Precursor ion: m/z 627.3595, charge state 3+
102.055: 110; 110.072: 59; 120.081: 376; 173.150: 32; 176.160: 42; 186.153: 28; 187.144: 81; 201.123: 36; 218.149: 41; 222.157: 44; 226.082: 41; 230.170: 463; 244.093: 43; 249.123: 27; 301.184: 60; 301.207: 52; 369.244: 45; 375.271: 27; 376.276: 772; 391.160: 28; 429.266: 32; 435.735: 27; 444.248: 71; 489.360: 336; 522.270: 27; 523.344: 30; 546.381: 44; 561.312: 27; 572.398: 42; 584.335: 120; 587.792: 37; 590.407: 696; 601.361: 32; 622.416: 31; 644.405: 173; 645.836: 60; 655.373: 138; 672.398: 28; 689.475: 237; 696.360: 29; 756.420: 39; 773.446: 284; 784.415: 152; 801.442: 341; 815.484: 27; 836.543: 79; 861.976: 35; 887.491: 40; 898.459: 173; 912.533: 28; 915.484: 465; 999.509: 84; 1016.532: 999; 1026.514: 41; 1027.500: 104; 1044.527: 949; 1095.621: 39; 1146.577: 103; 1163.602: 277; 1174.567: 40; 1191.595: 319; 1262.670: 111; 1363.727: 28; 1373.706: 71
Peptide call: [TMT6plex]-RTNAENEFVTIK[TMT6plex] 99%
Mods: a TMT 6/10/11-plex tag on the N-terminus and a TMT 6/10/11-plex tag on K12
Molecular formula: C77[13C]8H140N20[15N]2O25
Theoretical neutral mass: 1879.0569 Da
Mass error: -0.1 ppm
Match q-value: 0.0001
Source protein: Keratin, type II cytoskeletal 1 (KRT1, P04264)
Residues: 277-288
Residues the ladder does not order: R1-N3
Labelled peaks:
102.055: 110 "E immonium"; 110.072: 59 "none"; 120.081: 376 "F immonium"; 173.150: 32 "none"; 176.160: 42 "none"; 186.153: 28 "none"; 187.144: 81 "none"; 201.123: 36 "internal VT"; 218.149: 41 "none"; 222.157: 44 "none"; 226.082: 41 "internal EN-H2O"; 230.170: 463 "cleaved tag"; 244.093: 43 "internal EN"; 249.123: 27 "none"; 301.184: 60 "b3++"; 301.207: 52 "none"; 369.244: 45 "none"; 375.271: 27 "none"; 376.276: 772 "y1"; 391.160: 28 "internal NEF"; 429.266: 32 "none"; 435.735: 27 "none"; 444.248: 71 "none"; 489.360: 336 "y2"; 522.270: 27 "none"; 523.344: 30 "none"; 546.381: 44 "none"; 561.312: 27 "none"; 572.398: 42 "y3-H2O"; 584.335: 120 "b3-NH3"; 587.792: 37 "b8-NH3++"; 590.407: 696 "y3"; 601.361: 32 "b3"; 622.416: 31 "none"; 644.405: 173 "a4"; 645.836: 60 "b9++"; 655.373: 138 "b4-NH3"; 672.398: 28 "b4"; 689.475: 237 "y4"; 696.360: 29 "b10++"; 756.420: 39 "none"; 773.446: 284 "a5"; 784.415: 152 "b5-NH3"; 801.442: 341 "b5"; 815.484: 27 "none"; 836.543: 79 "y5"; 861.976: 35 "none"; 887.491: 40 "a6"; 898.459: 173 "b6-NH3"; 912.533: 28 "none"; 915.484: 465 "b6"; 999.509: 84 "none"; 1016.532: 999 "a7"; 1026.514: 41 "b7-H2O"; 1027.500: 104 "b7-NH3"; 1044.527: 949 "b7"; 1095.621: 39 "none"; 1146.577: 103 "none"; 1163.602: 277 "a8"; 1174.567: 40 "b8-NH3"; 1191.595: 319 "b8"; 1262.670: 111 "none"; 1363.727: 28 "none"; 1373.706: 71 "b10-H2O"

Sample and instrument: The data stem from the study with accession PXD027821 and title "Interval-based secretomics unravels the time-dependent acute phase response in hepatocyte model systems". Origin (species): Homo sapiens. Sample details: material: secretome (cell culture supernatant). Proteolysis was carried out with trypsin. These spectra were measured on Q Exactive.